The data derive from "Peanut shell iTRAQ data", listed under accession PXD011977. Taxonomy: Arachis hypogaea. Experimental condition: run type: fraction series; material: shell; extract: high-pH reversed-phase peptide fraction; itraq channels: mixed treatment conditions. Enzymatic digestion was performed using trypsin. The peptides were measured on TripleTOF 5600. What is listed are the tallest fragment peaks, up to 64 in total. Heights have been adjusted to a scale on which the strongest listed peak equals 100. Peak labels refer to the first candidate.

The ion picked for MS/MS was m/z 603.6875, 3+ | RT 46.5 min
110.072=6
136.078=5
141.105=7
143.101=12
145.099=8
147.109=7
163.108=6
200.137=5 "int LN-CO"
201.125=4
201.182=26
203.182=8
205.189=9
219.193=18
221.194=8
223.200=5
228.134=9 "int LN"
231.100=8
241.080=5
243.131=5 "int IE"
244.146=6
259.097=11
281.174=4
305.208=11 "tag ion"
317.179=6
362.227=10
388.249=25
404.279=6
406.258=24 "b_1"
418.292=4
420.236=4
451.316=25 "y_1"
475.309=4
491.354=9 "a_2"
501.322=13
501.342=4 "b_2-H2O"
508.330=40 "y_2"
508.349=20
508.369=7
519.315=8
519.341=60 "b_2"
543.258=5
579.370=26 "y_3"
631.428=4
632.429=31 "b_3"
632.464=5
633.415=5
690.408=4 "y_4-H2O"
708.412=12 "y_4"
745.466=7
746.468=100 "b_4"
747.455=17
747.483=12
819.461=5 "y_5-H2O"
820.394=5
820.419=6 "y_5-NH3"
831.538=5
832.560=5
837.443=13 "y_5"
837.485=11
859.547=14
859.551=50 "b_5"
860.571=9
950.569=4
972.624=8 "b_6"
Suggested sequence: [iTRAQ8plex]-TLLNLIEEAGK[iTRAQ8plex]
Match probability: 99%
Other possibilities: none in contention
Modified residues: an iTRAQ 8-plex tag on the N-terminus and an iTRAQ 8-plex tag on K11 | Chemical formula: C67[13C]14H141N19[15N]2O24 | Error: -25.5 ppm | Backbone bonds with an ion: 10 of 10 | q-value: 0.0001 | From protein: Small ribosomal subunit protein mS35 mitochondrial conserved domain-containing protein (Ahy_A03g010261, A0A445DLP5) | Organism: Arachis hypogaea | Observed mass: 1808.041 Da | Stretches of unproven order: none